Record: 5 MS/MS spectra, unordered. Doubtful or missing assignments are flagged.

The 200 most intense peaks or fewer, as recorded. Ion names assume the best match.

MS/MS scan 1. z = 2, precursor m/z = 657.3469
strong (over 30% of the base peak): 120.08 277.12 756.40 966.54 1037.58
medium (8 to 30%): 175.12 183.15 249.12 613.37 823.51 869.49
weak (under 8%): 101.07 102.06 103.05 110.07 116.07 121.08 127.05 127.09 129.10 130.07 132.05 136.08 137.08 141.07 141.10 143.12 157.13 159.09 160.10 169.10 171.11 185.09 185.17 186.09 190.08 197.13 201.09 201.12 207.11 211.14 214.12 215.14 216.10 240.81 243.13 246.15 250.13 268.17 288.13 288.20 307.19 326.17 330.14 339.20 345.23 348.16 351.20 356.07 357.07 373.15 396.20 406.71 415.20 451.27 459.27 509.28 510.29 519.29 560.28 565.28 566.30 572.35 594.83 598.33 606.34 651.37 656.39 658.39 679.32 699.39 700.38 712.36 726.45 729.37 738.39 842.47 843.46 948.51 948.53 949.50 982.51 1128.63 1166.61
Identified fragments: 102.06 imm(E), 120.08 imm(F), 121.08 imm(F) iso1, 136.08 imm(Y), 137.08 imm(Y) iso1, 141.10 int AP-CO, 143.12 int LG-CO, 169.10 int AP, 171.11 int LG, 175.12 y1, 183.15 int PL-CO, 201.09 int EA, 211.14 int PL, 249.12 a2, 250.13 a2 iso1, 268.17 int PLG, 277.12 b2, 288.20 y2, 330.14 b3-H2O, 339.20 int APLG, 348.16 b3, 451.27 y3, 510.29 y9-H2O²⁺, 519.29 y9²⁺, 598.33 y4, 699.39 y5, 738.39 y6-H2O, 756.40 y6, 869.49 y7, 948.53 y8-H2O, 966.54 y8, 1037.58 y9, 1166.61 y10
Ranking:
  FEAPLGTFYLR | 99%
Elemental formula: C64H92N14O16 | Calculated monoisotopic mass: 1312.6816 Da

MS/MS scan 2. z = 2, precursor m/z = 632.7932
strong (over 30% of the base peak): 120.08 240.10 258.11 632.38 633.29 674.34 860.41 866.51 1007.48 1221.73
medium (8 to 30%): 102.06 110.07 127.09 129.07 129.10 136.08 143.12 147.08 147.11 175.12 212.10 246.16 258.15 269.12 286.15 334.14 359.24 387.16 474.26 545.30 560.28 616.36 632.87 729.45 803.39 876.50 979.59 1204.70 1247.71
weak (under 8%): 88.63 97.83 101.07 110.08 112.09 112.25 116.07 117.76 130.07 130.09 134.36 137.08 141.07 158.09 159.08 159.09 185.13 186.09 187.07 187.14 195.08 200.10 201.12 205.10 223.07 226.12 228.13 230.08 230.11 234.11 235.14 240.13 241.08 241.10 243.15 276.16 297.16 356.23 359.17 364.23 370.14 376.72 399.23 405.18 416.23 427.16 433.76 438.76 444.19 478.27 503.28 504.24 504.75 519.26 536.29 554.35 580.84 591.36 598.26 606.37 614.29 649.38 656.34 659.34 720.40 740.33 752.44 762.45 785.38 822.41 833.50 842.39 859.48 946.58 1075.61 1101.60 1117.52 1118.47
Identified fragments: 101.07 imm(Q), 102.06 a1, 112.09 imm(R-NH3), 120.08 imm(F), 158.09 y1-NH3, 159.08 int GE-CO, 175.12 y1, 185.13 int LA, 187.07 int GE, 205.10 int FG, 230.11 a2, 240.10 b2-H2O, 241.08 b2-NH3, 241.10 b2-H2O iso1, 246.16 y2, 258.11 b2, 334.14 int FGE, 359.24 y3, 387.16 b3-H2O, 405.18 b3, 444.19 b4-H2O, 474.26 y4, 504.24 y9²⁺, 545.30 y5, 656.34 y6-H2O, 674.34 y6, 785.38 y7-H2O, 803.39 y7, 842.39 y8-H2O, 860.41 y8, 1007.48 y9, 1117.52 y10-H2O
Ranking:
  EQFGEEADLAR | 99%
Elemental formula: C53H81N15O21 | Calculated monoisotopic mass: 1263.5731 Da

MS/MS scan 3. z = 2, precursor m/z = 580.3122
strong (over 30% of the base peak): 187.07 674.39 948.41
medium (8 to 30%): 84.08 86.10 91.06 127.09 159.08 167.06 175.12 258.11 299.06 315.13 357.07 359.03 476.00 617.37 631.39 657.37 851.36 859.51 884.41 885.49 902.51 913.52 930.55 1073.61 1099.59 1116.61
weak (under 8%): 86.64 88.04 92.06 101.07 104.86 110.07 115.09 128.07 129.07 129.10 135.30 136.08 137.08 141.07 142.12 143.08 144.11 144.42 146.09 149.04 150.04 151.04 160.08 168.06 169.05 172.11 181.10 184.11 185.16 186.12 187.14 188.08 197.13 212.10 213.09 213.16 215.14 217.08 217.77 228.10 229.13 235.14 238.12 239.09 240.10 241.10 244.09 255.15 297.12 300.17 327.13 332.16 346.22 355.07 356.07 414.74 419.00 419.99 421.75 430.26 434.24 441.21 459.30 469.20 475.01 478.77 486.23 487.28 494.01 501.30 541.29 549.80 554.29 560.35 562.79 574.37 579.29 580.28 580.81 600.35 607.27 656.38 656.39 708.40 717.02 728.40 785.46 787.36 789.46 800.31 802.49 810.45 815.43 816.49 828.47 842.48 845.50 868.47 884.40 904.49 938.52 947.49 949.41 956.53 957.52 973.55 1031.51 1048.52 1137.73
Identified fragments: 84.08 imm(K-NH3), 86.10 imm(L/I), 88.04 imm(D), 175.12 y1, 186.12 b2, 300.17 b3, 469.20 b5-NH3, 486.23 b5, 656.38 y5-H2O, 657.37 y5-NH3, 674.39 y5, 728.40 y6-NH3
Ranking:
  KGNDALTRER | 25%
  KGNADLTRER | 5%
  QESSPATRRK | 5%

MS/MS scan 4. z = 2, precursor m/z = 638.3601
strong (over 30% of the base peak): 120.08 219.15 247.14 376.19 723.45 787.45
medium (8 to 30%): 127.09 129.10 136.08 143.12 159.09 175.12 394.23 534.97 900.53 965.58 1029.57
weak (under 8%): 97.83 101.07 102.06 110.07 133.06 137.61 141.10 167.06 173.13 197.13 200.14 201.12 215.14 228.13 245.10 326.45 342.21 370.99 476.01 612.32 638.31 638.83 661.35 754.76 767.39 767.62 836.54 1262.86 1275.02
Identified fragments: 102.06 imm(E), 120.08 imm(F), 175.12 y1, 219.15 a2, 245.10 int PM[Oxidation], 247.14 b2, 376.19 b3, 394.23 y7²⁺, 723.45 y7-CH4SO, 787.45 y7, 836.54 y8-CH4SO, 900.53 y8, 965.58 y9-CH4SO, 1029.57 y9
Ranking:
  FVEIPM[Oxidation]LGVVR | 90%
Elemental formula: C59H98N14O15S | Calculated monoisotopic mass: 1274.7057 Da

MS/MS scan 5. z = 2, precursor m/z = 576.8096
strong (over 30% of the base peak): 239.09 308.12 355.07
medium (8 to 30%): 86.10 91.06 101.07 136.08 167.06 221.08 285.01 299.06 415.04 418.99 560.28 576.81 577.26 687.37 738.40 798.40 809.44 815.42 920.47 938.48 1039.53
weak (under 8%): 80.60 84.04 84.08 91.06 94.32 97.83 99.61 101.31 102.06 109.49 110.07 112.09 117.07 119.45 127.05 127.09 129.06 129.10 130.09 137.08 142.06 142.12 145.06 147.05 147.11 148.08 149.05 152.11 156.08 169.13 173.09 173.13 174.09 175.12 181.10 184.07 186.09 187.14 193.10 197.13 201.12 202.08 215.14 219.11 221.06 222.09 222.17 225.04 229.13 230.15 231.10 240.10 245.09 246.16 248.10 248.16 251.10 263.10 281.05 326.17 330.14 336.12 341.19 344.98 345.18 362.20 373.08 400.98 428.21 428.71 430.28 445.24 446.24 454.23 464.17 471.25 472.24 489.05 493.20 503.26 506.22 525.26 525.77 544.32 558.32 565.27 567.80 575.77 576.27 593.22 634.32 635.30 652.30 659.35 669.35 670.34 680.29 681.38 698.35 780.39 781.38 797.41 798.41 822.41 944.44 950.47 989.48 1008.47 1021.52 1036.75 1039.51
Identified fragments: 84.04 imm(E-H2O), 86.10 imm(L/I), 102.06 imm(E), 110.07 imm(H), 112.09 imm(R-NH3), 175.12 y1, 187.14 a2, 197.13 b2-H2O, 215.14 b2, 229.13 y2-NH3, 246.16 y2, 326.17 b3-H2O, 341.19 y6²⁺, 430.28 y4, 454.23 b9²⁺, 472.24 b5, 544.32 y5, 567.80 precursor-H2O²⁺, 576.81 precursor²⁺, 681.38 y6, 738.40 y7, 809.44 y8, 920.47 y9-H2O, 938.48 y9, 1021.52 y10-H2O, 1039.53 y10
Ranking:
  LTEAGHNLAAR | 99%
Elemental formula: C48H81N17O16 | Calculated monoisotopic mass: 1151.6047 Da

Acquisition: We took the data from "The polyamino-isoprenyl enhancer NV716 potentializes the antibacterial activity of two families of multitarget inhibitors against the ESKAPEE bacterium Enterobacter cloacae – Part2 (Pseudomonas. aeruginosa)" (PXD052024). The sample analysed here came from Pseudomonas aeruginosa BWHPSA046. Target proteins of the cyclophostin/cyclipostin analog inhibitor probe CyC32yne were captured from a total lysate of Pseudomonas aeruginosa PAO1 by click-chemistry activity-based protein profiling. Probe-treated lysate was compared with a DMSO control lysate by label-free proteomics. The proteins were cleaved with trypsin. The mass spectrometer was Q Exactive Plus. Multiply charged fragments may be listed at their singly charged m/z, since the data were charge-deconvoluted.